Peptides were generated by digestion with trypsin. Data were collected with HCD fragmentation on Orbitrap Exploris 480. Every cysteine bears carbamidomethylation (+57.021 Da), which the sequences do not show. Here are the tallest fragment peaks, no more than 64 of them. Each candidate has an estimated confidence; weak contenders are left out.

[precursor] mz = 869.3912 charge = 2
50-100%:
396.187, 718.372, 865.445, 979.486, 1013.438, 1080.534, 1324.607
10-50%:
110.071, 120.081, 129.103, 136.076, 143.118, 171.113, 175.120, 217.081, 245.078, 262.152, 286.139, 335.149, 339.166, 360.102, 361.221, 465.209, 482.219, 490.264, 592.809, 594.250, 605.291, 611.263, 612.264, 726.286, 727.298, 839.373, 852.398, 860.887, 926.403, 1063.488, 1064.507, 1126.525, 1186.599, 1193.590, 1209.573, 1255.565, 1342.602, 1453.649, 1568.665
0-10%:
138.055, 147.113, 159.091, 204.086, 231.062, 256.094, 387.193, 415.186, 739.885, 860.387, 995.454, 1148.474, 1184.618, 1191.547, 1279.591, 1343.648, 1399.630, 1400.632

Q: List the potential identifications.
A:
1. [Gln->pyro-Glu]-QVQGSEISSIDEFCR (confidence 0.99)

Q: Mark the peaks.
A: 175.120: y1; 335.149: y2; 482.219: y3; 611.263: y4; 726.286: y5; 839.373: y6; 926.403: y7; 1013.438: y8; 1126.525: y9; 1255.565: y10; 1342.602: y11; 1399.630: y12; 339.166: b3; 396.187: b4; 612.264: b6; 465.209: b5-H2O; 594.250: b6-H2O; 860.387: precursor-H2O(2+); 860.887: precursor-NH3(2+); 217.081: internal SE; 245.078: internal DE; 120.081: F immonium; 1400.632: y12 M+1

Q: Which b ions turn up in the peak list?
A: b3, b4 and b6.

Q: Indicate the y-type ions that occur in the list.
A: y1, y2, y3, y4, y5, y6, y7, y8, y9, y10, y11 and y12.